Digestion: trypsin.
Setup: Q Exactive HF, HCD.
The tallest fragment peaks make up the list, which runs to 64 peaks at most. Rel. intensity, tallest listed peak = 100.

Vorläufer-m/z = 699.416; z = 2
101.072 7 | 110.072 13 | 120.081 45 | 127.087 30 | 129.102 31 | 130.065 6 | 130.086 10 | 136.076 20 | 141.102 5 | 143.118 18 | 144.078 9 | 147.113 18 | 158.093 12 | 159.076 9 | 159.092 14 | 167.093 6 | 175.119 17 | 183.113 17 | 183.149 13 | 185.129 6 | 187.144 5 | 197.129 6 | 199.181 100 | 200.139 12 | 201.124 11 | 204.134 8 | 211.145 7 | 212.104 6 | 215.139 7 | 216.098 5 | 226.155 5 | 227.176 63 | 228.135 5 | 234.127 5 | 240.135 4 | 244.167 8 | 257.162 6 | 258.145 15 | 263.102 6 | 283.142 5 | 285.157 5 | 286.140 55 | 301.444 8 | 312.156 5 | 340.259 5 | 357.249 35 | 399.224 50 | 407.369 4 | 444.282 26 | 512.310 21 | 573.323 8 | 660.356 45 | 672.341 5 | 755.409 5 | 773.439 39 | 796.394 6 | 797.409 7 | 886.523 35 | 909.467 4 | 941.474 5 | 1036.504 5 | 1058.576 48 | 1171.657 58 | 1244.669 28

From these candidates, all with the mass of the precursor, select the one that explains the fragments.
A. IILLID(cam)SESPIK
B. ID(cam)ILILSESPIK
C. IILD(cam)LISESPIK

Choice C, IILD(cam)LISESPIK.

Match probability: 0.90
Matched peaks: 129.102 y1-H2O, 130.086 y1-NH3, 147.113 y1, 183.113 internal-IS-H2O, 183.149 internal-PI-CO, 199.181 a2, 201.124 internal-IS, 211.145 internal-PI, 227.176 b2, 258.145 internal-LD(cam)-CO, 286.140 internal-LD(cam), 340.259 b3, 357.249 y3, 399.224 internal-ILD(cam), 444.282 y4, 512.310 b4, 573.323 y5, 660.356 y6, 773.439 y7, 886.523 y8, 1058.576 y9, 1171.657 y10